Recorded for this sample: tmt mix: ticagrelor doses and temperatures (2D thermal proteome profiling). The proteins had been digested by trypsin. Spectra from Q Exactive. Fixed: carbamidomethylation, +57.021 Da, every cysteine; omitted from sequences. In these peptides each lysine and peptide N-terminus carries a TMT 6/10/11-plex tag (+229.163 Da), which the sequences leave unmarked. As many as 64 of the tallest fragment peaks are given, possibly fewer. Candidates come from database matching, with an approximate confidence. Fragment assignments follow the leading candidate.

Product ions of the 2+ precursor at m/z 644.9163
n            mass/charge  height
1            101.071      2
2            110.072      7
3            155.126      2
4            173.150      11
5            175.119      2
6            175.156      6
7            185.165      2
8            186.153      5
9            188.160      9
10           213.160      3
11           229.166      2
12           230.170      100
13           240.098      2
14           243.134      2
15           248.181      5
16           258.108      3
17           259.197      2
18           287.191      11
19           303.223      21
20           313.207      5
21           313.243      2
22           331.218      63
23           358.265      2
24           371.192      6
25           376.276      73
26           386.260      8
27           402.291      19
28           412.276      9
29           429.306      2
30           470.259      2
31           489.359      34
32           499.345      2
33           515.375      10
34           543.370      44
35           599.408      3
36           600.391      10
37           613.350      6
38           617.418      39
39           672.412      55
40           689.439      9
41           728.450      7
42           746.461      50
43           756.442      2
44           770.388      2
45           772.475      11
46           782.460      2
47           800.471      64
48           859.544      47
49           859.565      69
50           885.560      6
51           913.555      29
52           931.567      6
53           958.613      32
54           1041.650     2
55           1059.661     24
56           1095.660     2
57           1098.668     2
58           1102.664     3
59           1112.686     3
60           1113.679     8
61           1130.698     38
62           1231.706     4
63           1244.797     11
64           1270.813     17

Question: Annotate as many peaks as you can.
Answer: y_1 +K (376.276), y_2 +I (489.359), y_3 +Q (617.418), y_4 +E (746.461), y_5 +I (859.544), y_6 +V (958.613), b_1 +T (331.218), b_3 +VI (543.370), b_4 +E (672.412), b_5 +Q (800.471), b_6 +I (913.555), y_1-H2O (358.265), y_3-H2O (599.408), y_3-NH3 (600.391), y_4-H2O (728.450), b_2-H2O (412.276), b_5-H2O (782.460), a_1 (303.223), a_2 (402.291), a_3 (515.375), a_5 (772.475), a_6 (885.560), int(VI-CO) (185.165), int(VI) (213.160), int(EQ-H2O) (240.098), int(IE) (243.134), int(EQ) (258.108), int(IEQ) (371.192), int(VIEQ) (470.259), imm Q (101.071), cleaved tag (230.170)

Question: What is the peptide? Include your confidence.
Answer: TVIEQIK
Estimated confidence: 0.99

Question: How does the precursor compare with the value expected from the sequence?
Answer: The theoretical m/z is 644.9157, which gives an error of +1.0 ppm.